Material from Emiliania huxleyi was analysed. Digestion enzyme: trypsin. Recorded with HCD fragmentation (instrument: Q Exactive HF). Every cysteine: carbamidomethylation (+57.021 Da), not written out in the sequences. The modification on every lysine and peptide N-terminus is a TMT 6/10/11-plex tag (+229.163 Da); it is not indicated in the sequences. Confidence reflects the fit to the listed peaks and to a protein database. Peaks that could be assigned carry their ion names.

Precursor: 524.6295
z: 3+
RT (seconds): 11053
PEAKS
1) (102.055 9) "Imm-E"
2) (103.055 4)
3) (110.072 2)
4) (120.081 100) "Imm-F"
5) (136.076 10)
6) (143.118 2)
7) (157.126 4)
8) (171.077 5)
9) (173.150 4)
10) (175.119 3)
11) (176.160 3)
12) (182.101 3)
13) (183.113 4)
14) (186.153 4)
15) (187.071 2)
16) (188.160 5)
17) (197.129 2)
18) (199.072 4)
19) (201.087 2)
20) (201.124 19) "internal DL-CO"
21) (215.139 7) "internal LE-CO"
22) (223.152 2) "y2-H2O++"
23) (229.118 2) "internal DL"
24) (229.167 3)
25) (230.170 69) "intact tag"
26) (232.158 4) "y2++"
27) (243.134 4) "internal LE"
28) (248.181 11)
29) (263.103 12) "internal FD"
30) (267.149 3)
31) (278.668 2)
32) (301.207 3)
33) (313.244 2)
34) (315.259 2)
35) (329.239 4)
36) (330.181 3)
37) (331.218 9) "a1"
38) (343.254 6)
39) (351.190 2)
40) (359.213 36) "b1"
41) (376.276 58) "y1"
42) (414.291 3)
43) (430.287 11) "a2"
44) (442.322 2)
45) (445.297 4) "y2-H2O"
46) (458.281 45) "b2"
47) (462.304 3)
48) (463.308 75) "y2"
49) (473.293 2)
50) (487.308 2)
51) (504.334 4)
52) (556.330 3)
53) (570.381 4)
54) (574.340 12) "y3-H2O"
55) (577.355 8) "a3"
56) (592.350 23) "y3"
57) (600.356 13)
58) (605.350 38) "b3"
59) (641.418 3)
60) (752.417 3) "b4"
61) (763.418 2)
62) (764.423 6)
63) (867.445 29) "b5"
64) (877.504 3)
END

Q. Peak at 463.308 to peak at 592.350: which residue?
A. The difference is 129.042, which corresponds to glutamate (E), residue mass 129.043.

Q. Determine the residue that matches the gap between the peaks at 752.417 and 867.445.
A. For a gap of 115.028, the match is aspartate (D), with residue mass 115.027.

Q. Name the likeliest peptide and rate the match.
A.
* EVFFDLESK, confident